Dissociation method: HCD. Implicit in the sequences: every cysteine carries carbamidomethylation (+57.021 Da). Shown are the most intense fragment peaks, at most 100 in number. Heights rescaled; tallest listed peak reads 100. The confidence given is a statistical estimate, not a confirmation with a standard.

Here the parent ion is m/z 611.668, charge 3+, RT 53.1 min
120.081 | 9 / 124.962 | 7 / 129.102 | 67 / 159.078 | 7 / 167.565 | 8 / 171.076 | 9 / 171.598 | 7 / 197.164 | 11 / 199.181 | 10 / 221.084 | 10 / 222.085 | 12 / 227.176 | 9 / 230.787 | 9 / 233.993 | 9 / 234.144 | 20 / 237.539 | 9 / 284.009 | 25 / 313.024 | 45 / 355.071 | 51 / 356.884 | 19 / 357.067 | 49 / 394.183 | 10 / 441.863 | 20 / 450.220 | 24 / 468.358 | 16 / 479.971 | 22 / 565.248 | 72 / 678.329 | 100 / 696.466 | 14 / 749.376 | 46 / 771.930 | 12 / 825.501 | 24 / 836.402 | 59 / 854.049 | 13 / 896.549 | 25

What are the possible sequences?
KILILDEATSALDSESK
Confidence: 0.99

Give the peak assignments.
m/z 129.102: y1-H2O+
m/z 159.078: SA internal
m/z 199.181: IL-CO internal
m/z 227.176: IL internal
m/z 234.144: y2+
m/z 450.220: y4+
m/z 468.358: b4+
m/z 565.248: y5+
m/z 678.329: y6+
m/z 696.466: b6+
m/z 749.376: y7+
m/z 825.501: b7+
m/z 836.402: y8+
m/z 896.549: b8+

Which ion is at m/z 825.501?
The peak at m/z 825.501 is the ion b7+, which here means the first 7 residues (KILILDE), charge 1+.